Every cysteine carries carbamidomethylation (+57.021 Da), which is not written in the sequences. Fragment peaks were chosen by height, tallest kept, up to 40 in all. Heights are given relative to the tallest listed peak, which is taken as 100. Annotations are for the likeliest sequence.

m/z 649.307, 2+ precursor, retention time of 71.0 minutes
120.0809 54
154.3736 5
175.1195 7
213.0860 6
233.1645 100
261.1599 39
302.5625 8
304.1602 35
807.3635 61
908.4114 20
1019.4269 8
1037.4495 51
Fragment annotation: [(175.1195, "y1 +R"), (304.1602, "y2 +E"), (807.3635, "y7"), (908.4114, "y8 +T"), (1037.4495, "y9 +E"), (261.1599, "b2 +FI"), (233.1645, "a2"), (120.0809, "immonium F")]
Peptide call: FIETPFSGDER, 99%
Molecular formula: C58H84N14O20
Monoisotopic mass: 1296.5986 Da
Explained intensity: 93%
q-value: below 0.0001
Protein: Ribose-5-phosphate isomerase (NMQ05_09360, A0ACD4B1J0)
Order taken from the database: F1-I2, P5-D9

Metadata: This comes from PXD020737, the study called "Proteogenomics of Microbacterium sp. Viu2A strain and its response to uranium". Organism of origin: Microbacterium sp. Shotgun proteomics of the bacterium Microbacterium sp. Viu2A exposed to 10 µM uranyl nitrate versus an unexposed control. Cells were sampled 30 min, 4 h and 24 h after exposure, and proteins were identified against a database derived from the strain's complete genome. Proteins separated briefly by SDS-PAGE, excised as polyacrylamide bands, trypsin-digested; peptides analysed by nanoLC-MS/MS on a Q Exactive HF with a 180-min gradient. Recorded for this sample: strain: Viu2A. The digest was prepared with trypsin. Analysis was carried out on Q Exactive HF.